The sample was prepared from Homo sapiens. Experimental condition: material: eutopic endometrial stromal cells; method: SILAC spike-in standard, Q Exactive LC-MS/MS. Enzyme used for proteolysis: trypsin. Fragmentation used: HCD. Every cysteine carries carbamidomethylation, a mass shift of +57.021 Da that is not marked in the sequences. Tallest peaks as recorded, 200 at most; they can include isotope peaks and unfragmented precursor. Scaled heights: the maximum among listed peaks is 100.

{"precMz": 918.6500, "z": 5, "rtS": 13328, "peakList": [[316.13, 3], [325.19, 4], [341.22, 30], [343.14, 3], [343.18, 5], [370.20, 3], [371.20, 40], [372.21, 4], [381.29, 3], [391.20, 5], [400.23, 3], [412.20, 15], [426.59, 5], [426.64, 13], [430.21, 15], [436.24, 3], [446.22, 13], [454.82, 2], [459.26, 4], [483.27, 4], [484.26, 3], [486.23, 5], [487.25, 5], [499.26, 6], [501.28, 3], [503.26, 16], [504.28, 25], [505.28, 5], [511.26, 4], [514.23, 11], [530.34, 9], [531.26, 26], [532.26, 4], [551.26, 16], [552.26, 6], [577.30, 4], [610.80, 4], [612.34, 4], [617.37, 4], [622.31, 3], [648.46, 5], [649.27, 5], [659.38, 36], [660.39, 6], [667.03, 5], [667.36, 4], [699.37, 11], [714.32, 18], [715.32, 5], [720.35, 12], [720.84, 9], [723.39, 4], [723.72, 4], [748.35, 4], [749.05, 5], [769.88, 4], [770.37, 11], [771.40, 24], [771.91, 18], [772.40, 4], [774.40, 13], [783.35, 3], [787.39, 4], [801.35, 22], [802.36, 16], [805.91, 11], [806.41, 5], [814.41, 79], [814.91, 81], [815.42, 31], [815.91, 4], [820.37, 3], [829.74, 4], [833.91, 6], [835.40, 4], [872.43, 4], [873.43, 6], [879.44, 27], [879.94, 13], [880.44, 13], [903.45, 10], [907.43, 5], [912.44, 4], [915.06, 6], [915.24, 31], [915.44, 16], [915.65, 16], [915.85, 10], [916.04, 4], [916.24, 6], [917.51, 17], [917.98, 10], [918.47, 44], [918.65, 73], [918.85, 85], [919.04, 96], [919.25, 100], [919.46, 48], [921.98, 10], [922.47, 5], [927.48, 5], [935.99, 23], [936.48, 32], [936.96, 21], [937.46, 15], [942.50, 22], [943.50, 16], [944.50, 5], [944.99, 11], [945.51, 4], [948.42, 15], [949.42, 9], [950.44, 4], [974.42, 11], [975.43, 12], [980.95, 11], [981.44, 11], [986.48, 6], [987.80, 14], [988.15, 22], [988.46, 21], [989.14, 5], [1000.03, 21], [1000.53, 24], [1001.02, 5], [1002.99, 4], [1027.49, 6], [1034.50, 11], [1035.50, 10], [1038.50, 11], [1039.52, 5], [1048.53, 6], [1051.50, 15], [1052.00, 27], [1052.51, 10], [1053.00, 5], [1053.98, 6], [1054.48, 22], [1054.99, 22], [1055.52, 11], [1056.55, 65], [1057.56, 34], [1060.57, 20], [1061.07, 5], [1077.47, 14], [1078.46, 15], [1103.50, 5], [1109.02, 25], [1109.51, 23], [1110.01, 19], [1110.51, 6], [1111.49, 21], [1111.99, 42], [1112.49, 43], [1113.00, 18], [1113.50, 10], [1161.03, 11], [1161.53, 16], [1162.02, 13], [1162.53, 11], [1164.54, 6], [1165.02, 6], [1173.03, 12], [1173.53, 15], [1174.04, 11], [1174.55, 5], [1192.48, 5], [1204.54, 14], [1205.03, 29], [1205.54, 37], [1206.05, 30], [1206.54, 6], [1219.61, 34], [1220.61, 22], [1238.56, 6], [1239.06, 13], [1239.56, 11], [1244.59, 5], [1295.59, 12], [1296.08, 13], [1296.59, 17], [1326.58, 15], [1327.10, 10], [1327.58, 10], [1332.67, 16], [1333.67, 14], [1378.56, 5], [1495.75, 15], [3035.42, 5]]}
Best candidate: RVDQLKSDQSRLDSELKNMQDMVEDYRNKYEDEINKR isolated at M+1
Confidence in the match: high
Alternatives: none found
Elemental formula: C190H311N59O69S2
Matched intensity: 29%
Bond coverage: 18 of 36
Observed mass: 4588.214 Da (M+1 peak)
What each peak is: [(371.20, "b3"), (372.21, "b3 isotope"), (400.23, "y3-NH3"), (499.26, "b4"), (530.34, "y4"), (612.34, "b5"), (659.38, "y5"), (660.39, "y5 isotope"), (667.03, "b17^3+"), (667.36, "b17^3+ isotope"), (771.40, "b13^2+"), (771.91, "b13^2+ isotope"), (774.40, "y6"), (805.91, "b14-H2O^2+"), (806.41, "b14-H2O^2+ isotope"), (814.41, "y12^2+"), (814.91, "y12^2+ isotope"), (815.42, "y12^2+ 2nd isotope"), (815.91, "y12^2+ 3rd isotope"), (829.74, "b21^3+"), (873.43, "b22^3+"), (879.44, "b15^2+"), (879.94, "b15^2+ isotope"), (880.44, "b15^2+ 2nd isotope"), (903.45, "y7"), (927.48, "b16-NH3^2+"), (935.99, "b16^2+"), (942.50, "b8"), (943.50, "b8 isotope"), (944.50, "b8 2nd isotope"), (987.80, "b25^3+"), (988.15, "b25^3+ isotope"), (1000.03, "b17^2+"), (1000.53, "b17^2+ isotope"), (1001.02, "b17^2+ 2nd isotope"), (1048.53, "b18-NH3^2+"), (1051.50, "y16^2+"), (1052.00, "y16^2+ isotope"), (1052.51, "y16^2+ 2nd isotope"), (1109.02, "y17^2+"), (1164.54, "y18-NH3^2+"), (1173.03, "y18^2+"), (1173.53, "y18^2+ isotope"), (1174.04, "y18^2+ 2nd isotope"), (1238.56, "y19^2+"), (1239.06, "y19^2+ isotope"), (1239.56, "y19^2+ 2nd isotope"), (1295.59, "y20^2+"), (1296.08, "y20^2+ isotope"), (1296.59, "y20^2+ 2nd isotope")]